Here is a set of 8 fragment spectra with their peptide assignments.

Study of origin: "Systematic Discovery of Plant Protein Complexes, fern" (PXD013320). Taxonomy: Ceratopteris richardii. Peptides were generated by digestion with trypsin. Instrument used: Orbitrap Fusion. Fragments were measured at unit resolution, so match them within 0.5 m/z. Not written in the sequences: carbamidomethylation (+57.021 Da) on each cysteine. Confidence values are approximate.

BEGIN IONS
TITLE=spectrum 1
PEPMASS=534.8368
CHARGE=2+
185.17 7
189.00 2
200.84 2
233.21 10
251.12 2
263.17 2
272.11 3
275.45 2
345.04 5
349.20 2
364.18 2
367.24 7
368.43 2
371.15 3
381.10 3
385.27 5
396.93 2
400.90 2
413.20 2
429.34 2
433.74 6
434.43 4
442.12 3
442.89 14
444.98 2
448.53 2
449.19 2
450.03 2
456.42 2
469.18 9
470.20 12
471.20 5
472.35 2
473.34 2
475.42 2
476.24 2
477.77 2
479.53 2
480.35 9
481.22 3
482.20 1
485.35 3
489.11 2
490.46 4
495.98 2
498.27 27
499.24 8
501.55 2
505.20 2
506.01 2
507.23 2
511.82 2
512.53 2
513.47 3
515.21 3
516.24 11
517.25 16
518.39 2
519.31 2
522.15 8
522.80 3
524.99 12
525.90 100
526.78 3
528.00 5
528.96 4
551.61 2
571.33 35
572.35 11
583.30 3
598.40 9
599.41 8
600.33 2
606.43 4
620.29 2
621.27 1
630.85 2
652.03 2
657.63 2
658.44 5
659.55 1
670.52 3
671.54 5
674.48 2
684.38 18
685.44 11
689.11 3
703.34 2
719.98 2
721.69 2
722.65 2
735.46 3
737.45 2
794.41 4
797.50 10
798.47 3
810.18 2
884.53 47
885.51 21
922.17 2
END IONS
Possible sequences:
- ALSLLPDVIK [very strong]
Labelled peaks: 185.17 [b2]; 272.11 [b3]; 367.24 [b4-H2O]; 368.43 [b4-H2O iso1]; 385.27 [b4]; 442.89 [y8^2]; 480.35 [b5-H2O]; 481.22 [b5-H2O iso1]; 498.27 [b5]; 499.24 [b5 iso1]; 525.90 [prec-H2O^2]; 571.33 [y5]; 572.35 [y5 iso1]; 684.38 [y6]; 797.50 [y7]; 798.47 [y7 iso1]; 884.53 [y8]; 885.51 [y8 iso1]

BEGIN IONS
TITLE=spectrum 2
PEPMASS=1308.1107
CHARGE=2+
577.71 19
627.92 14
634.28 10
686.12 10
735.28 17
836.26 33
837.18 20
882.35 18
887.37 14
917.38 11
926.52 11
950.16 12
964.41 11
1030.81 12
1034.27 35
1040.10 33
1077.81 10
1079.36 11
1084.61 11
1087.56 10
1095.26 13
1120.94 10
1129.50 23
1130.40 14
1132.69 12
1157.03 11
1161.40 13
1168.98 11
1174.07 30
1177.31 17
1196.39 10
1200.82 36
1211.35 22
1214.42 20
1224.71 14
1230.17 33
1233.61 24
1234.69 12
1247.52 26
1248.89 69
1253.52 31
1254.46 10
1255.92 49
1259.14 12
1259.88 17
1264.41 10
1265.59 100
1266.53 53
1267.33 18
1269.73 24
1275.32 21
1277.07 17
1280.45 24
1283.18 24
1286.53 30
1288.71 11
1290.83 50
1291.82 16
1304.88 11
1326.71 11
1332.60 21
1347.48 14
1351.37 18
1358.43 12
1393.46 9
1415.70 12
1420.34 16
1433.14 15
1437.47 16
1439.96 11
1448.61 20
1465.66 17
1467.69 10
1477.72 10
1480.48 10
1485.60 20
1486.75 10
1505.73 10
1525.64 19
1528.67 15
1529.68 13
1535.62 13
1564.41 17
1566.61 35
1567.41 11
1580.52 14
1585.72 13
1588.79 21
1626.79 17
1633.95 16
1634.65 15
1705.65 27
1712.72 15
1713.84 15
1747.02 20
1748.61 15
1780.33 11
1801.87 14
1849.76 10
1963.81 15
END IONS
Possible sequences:
- VEFFESYFTTVSQTISDGTSDVR [strong]
Labelled peaks: 634.28 [y6 or b5-H2O]; 836.26 [y8]; 837.18 [y8 iso1]; 1247.52 [y12-H2O]; 1265.59 [y12]; 1266.53 [y12 iso1]; 1332.60 [b11-H2O]; 1437.47 [b12]; 1448.61 [y14-NH3]; 1465.66 [y14]; 1566.61 [y15]; 1567.41 [y15 iso1]; 1849.76 [b16-NH3]; 1963.81 [y18]

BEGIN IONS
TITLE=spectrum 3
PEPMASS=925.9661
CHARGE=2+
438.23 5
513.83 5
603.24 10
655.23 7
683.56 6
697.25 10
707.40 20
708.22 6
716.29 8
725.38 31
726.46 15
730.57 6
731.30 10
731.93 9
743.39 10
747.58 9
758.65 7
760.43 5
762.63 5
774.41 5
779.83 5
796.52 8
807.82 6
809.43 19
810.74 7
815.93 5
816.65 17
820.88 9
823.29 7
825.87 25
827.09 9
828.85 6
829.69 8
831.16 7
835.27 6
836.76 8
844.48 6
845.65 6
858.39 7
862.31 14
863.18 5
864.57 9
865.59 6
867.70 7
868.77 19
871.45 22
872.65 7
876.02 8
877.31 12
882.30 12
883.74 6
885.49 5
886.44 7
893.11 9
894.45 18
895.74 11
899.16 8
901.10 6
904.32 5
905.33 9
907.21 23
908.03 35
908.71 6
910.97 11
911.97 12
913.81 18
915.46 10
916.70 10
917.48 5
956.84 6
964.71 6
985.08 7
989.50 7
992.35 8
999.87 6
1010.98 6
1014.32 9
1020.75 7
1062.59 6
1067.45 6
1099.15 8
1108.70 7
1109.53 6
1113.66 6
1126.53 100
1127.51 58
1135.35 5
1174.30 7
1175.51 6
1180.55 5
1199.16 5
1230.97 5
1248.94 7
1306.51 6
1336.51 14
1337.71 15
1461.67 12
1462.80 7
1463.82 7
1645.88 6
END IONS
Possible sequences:
- VTAADGPIPTPDIANGDAR [strong]
Labelled peaks: 603.24 [y6]; 697.25 [a8 or y14^2]; 707.40 [b8-H2O]; 708.22 [b8-H2O iso1]; 716.29 [y7]; 725.38 [b8]; 726.46 [b8 iso1]; 825.87 [y17^2]; 905.33 [b10-H2O]; 1126.53 [y11]; 1127.51 [y11 iso1]; 1336.51 [y13]

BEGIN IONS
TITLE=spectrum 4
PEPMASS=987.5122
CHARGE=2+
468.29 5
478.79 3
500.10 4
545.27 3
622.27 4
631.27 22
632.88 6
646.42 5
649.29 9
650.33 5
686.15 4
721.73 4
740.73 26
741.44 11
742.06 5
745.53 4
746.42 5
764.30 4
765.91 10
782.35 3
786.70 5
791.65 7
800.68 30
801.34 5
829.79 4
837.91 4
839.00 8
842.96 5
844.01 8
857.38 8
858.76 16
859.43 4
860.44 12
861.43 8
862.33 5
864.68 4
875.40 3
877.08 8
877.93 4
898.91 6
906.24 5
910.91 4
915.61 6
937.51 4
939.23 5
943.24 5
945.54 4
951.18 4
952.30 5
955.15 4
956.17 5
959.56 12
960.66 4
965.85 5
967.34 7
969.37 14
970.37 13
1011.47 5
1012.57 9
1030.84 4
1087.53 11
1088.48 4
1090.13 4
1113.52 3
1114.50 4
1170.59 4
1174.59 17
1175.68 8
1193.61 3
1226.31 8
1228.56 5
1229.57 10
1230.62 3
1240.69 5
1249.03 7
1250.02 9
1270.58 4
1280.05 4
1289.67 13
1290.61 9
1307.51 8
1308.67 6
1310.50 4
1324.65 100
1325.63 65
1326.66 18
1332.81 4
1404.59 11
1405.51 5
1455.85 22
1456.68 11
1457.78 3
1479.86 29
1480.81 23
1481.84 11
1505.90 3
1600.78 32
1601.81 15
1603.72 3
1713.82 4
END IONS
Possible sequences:
- YPLPVDDSGAVDVTTAVVR [very strong]
Labelled peaks: 545.27 [y5]; 646.42 [y6]; 745.53 [y7]; 782.35 [b7-H2O]; 800.68 [y16^2]; 859.43 [a8]; 860.44 [y8]; 861.43 [y8 iso1]; 959.56 [y9]; 960.66 [y9 iso1]; 1012.57 [y10-H2O]; 1087.53 [y11]; 1088.48 [y11 iso1]; 1114.50 [b11]; 1174.59 [y12]; 1175.68 [y12 iso1]; 1229.57 [b12]; 1230.62 [b12 iso1]; 1289.67 [y13]; 1290.61 [y13 iso1]; 1404.59 [y14]; 1405.51 [y14 iso1]; 1600.78 [y16]; 1713.82 [y17]

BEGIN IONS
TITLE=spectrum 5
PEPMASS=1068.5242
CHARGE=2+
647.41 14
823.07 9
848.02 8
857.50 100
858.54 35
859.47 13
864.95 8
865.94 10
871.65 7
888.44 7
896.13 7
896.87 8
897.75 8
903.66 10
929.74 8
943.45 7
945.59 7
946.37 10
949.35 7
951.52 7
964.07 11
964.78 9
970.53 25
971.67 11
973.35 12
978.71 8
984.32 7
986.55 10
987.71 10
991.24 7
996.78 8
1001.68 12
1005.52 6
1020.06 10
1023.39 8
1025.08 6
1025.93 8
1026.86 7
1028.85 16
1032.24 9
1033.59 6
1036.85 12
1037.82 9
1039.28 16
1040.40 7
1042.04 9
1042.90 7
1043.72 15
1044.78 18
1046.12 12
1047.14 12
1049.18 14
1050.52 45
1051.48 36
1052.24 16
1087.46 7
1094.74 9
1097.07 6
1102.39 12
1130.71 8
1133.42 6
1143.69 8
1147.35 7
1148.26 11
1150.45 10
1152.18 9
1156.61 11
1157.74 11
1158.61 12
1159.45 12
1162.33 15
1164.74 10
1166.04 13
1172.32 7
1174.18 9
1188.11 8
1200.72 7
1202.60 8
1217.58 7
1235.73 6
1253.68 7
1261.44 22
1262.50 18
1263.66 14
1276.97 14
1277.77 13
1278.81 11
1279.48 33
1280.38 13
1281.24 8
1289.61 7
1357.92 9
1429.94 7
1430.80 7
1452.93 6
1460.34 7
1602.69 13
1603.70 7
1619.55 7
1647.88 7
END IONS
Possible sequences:
- DM(ox)VEDTGTDSVIPLLNVSSK [strong]
Labelled peaks: 647.41 [y6]; 857.50 [y8]; 858.54 [y8 iso1]; 970.53 [y9]; 971.67 [y9 iso1]; 1156.61 [y11]; 1253.68 [y12-H2O]; 1261.44 [b12-H2O]; 1262.50 [b12-H2O iso1]; 1279.48 [b12]; 1280.38 [b12 iso1]; 1602.69 [b15]; 1603.70 [b15 iso1]

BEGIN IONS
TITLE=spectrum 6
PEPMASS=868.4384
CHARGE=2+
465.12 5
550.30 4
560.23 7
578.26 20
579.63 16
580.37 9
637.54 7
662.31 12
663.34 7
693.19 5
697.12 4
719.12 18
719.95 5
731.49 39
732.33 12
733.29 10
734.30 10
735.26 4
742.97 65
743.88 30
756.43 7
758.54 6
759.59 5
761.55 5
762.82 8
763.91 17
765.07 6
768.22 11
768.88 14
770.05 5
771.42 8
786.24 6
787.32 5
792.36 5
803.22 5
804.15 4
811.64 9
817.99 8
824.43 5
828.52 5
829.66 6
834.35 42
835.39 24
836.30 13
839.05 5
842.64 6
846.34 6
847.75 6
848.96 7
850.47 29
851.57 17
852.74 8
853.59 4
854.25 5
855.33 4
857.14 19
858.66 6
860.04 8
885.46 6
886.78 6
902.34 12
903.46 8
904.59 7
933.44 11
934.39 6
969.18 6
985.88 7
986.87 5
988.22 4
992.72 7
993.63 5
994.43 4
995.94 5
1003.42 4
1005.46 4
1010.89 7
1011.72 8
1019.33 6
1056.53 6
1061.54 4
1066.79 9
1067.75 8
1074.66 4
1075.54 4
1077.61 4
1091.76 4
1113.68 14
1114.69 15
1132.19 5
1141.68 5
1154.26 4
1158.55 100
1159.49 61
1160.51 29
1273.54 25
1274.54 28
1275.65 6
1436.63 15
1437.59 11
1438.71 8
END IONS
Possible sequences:
- ISVYDPQVTADQIMR [very strong]
Labelled peaks: 550.30 [a5]; 560.23 [b5-H2O]; 578.26 [b5]; 662.31 [y5]; 733.29 [y6]; 786.24 [b7-NH3]; 834.35 [y7]; 835.39 [y7 iso1]; 885.46 [b8-NH3]; 902.34 [b8]; 903.46 [b8 iso1]; 933.44 [y8]; 934.39 [y8 iso1]; 1003.42 [b9]; 1056.53 [b10-H2O]; 1061.54 [y9]; 1158.55 [y10]; 1159.49 [y10 iso1]; 1273.54 [y11]; 1436.63 [y12]; 1437.59 [y12 iso1]

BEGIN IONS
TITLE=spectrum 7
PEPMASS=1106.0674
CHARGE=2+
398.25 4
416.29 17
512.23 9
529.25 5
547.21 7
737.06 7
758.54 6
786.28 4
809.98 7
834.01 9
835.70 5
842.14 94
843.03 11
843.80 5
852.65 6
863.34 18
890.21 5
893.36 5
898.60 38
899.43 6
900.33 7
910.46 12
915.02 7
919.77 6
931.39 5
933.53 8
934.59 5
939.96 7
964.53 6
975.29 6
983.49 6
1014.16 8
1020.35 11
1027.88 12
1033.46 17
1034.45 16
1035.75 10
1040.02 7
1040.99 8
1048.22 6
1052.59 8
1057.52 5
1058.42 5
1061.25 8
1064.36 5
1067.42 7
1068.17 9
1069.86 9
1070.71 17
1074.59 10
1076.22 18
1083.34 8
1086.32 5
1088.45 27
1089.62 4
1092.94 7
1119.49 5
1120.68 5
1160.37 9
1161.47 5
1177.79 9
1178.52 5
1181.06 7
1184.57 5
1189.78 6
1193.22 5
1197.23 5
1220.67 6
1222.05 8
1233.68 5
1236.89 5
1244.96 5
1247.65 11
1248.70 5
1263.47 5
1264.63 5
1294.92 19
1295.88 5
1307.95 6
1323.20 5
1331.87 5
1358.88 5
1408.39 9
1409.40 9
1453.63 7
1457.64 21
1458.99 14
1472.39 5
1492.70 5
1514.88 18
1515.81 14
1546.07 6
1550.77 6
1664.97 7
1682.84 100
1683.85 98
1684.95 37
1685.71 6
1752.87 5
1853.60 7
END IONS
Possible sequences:
- DNWLPAGPITLGITSGASTPDK [strong]
Labelled peaks: 398.25 [b3-H2O]; 416.29 [b3]; 512.23 [b4-NH3]; 547.21 [y5]; 842.14 [y18^2]; 863.34 [y9]; 898.60 [y19^2]; 964.53 [b9]; 1033.46 [y11]; 1178.52 [b11]; 1247.65 [y13]; 1248.70 [y13 iso1]; 1457.64 [y15]; 1514.88 [y16]; 1515.81 [y16 iso1]; 1682.84 [y18]; 1683.85 [y18 iso1]

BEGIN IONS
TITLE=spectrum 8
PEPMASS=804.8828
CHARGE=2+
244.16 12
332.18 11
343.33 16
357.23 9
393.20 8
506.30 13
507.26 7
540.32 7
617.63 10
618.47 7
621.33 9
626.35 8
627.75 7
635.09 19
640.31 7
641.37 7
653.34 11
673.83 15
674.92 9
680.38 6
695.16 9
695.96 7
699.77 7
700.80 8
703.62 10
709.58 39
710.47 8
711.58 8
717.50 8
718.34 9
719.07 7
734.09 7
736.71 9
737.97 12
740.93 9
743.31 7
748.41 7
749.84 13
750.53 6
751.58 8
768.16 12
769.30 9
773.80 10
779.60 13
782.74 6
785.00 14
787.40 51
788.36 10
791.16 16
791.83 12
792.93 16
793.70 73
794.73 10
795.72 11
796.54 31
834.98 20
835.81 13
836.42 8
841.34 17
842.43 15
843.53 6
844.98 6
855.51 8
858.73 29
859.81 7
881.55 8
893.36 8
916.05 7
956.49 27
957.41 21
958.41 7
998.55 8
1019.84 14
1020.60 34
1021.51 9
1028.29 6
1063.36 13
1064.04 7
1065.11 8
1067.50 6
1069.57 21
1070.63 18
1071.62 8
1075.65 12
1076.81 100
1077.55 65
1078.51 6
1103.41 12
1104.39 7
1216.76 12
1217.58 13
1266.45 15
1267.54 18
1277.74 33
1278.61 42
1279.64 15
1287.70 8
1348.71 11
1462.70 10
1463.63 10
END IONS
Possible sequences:
- SSFAFLDGYDYPVK [very strong]
Labelled peaks: 343.33 [y3]; 393.20 [b4]; 506.30 [y4]; 540.32 [b5]; 621.33 [y5]; 653.34 [b6]; 750.53 [b7-H2O]; 841.34 [y7]; 956.49 [y8]; 1069.57 [y9]; 1070.63 [y9 iso1]; 1103.41 [b10]; 1104.39 [b10 iso1]; 1216.76 [y10]; 1266.45 [b11]; 1287.70 [y11]; 1462.70 [b13]; 1463.63 [b13 iso1]